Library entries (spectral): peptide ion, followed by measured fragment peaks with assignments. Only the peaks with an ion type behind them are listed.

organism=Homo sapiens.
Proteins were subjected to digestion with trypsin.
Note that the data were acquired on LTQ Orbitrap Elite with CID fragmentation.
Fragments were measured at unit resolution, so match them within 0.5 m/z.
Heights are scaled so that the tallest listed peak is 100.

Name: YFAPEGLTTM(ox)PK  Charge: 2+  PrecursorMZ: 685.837
283.19	26	a_2
311.14	14	b_2
382.19	24	b_3
451.34	2	a_4
495.27	75	y_9++
530.69	20	y_10++
593.30	9	y_5
763.51	5	y_7
980.43	4	b_9
989.56	100	y_9
990.58	25	y_9 M+1
1060.61	22	y_10
1061.52	16	y_10 M+1
1109.43	5	b_10-H2O
Match confidence: firm, 98%